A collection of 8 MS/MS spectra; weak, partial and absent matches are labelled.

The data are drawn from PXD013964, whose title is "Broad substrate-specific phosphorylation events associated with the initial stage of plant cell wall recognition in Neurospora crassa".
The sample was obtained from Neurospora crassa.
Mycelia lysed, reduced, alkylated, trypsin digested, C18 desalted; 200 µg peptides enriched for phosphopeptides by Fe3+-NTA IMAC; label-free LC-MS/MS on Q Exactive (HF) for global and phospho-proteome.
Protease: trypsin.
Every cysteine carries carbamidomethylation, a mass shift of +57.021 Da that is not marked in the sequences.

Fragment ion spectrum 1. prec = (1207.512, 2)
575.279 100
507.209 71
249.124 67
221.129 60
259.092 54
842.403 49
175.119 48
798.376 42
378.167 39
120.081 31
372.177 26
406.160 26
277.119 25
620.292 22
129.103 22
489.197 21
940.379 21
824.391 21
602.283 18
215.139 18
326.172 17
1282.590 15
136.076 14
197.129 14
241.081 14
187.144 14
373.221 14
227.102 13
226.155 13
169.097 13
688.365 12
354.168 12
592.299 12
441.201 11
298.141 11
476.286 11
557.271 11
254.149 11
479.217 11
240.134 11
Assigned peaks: [(175.119, "y1"), (575.279, "y5"), (940.379, "y8"), (249.124, "b2"), (378.167, "b3"), (507.209, "b4"), (620.292, "b5"), (557.271, "y5-H2O"), (842.403, "y8-H3PO4"), (1282.590, "y12-H3PO4"), (489.197, "b4-H2O"), (602.283, "b5-H2O"), (221.129, "a2"), (479.217, "a4"), (592.299, "a5"), (197.129, "int PV"), (227.102, "int EP"), (241.081, "int EE-H2O"), (259.092, "int EE"), (277.119, "int FE"), (326.172, "int EPV"), (354.168, "int EEI-H2O"), (372.177, "int EEI"), (406.160, "int FEE"), (441.201, "int DEPV"), (120.081, "immonium F")]
Candidate: TFEEILGDEPVEDPTS[Phospho]PSTDR (moderate); TFEEILGDEPVEDPT[Phospho]SPSTDR (very low)
Protein: NTF2 domain-containing protein (NCU09259, Q7SF51)
Residues: 217-237

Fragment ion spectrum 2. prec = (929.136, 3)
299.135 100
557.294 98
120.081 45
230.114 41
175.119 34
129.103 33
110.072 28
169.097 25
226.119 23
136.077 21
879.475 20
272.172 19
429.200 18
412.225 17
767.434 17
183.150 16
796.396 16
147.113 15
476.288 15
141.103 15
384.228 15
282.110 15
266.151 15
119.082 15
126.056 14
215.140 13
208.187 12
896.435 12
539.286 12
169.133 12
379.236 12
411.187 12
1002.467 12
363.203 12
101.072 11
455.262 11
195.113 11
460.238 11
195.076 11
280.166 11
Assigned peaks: [(147.113, "y1"), (460.238, "y4"), (557.294, "y5"), (767.434, "y7"), (230.114, "b2"), (129.103, "y1-H2O"), (539.286, "y5-H2O"), (299.135, "b3-H3PO4"), (266.151, "int PPA"), (363.203, "int PPPA"), (379.236, "int PPAL"), (411.187, "int PPTD"), (476.288, "int PPPAL"), (101.072, "immonium Q"), (110.072, "immonium H")]
Candidate: TQS[Phospho]LPPPALPQLVAEQHMPIPPTDK (high)
Elemental formula: C122H198N31O39PS
Explained intensity: 50%
Backbone bonds with an ion: 5 of 24
Protein: Nucleolar essential protein 1 (NCU02428, V5IKE3)
Residues: 19-43

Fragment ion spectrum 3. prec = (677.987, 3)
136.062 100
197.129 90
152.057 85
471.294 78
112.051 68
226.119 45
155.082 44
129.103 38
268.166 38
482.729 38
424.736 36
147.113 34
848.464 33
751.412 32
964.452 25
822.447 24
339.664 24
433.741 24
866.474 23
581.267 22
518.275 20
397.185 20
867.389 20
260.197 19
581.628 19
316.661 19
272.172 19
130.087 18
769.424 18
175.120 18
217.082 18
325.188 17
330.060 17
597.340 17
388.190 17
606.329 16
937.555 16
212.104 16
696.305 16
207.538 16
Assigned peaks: [(147.113, "y1"), (260.197, "y2"), (471.294, "y4"), (964.452, "y9"), (482.729, "y9++"), (129.103, "y1-H2O"), (130.087, "y1-NH3"), (769.424, "y8-H3PO4"), (866.474, "y9-H3PO4"), (433.741, "y9-H3PO4++"), (581.267, "y12-H2O++"), (197.129, "b2-H2O"), (268.166, "b3-H2O"), (226.119, "int APG"), (325.188, "int PNL"), (397.185, "int PGAGN")]
Candidate: LTAPGAGNGGGGASPGATS[Phospho]PNLK (low); LTAPGAGNGGGGASPGAT[Phospho]SPNLK (very low)

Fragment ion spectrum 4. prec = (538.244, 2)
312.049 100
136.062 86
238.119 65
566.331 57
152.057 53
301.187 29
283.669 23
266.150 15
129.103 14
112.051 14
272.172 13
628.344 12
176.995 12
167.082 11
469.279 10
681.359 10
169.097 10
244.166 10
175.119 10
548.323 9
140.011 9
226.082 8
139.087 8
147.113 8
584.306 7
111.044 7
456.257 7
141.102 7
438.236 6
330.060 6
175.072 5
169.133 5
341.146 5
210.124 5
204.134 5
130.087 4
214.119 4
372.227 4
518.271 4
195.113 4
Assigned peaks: [(147.113, "y1"), (204.134, "y2"), (301.187, "y3"), (372.227, "y4"), (469.279, "y5"), (566.331, "y6"), (283.669, "y6++"), (175.072, "b2"), (129.103, "y1-H2O"), (130.087, "y1-NH3"), (341.146, "b4-H3PO4"), (266.150, "int PAP")]
Candidate: SSS[Phospho]PAPPAPGK (high)
Elemental formula: C43H71N12O18P
Explained intensity: 26%
Backbone bonds with an ion: 7 of 10
Protein: 2-isopropylmalate synthase (leu-4, Q7SFM2)
Residues: 465-475

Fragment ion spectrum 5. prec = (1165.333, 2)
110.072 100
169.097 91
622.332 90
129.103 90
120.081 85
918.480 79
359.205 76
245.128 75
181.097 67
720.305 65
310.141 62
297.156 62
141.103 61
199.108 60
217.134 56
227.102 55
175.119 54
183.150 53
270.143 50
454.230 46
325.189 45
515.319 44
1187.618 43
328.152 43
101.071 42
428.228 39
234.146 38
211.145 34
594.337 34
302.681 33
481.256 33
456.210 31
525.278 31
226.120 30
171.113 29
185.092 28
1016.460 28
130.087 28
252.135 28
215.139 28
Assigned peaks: -
Candidate: none found

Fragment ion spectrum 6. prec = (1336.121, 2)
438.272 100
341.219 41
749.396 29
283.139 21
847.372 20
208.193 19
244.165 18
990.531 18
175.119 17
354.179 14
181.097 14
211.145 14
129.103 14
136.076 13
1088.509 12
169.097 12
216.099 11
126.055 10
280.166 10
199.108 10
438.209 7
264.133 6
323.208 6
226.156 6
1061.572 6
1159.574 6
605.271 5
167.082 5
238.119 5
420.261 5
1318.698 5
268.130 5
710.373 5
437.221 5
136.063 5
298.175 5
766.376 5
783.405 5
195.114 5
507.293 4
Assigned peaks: -
Candidate: unknown

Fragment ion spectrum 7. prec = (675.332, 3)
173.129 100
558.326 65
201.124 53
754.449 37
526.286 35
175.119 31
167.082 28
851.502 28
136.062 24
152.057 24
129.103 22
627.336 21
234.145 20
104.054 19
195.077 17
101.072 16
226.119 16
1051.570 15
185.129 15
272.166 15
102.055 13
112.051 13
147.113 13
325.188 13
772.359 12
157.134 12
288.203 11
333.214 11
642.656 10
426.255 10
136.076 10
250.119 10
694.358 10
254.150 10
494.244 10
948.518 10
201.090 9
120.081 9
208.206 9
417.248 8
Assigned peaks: [(147.113, "y1"), (234.145, "y2"), (333.214, "y3"), (201.124, "b2"), (129.103, "y1-H2O"), (173.129, "a2"), (102.055, "immonium E"), (120.081, "immonium F")]
Candidate: ISPTGTVHERLAS[Phospho]FDVSK (very low); ISPTGT[Phospho]VHERLASFDVSK (very low); ISPT[Phospho]GTVHERLASFDVSK (very low); IS[Phospho]PTGTVHERLASFDVSK (very low)

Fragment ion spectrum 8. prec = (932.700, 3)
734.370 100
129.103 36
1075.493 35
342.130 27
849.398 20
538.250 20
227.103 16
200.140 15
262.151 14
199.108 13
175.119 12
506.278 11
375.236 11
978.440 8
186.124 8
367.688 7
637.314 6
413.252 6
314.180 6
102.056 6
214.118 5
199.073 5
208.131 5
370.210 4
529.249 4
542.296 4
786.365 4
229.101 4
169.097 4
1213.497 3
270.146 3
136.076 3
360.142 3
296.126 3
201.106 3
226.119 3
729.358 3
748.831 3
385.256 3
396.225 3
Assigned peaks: -
Candidate: no confident match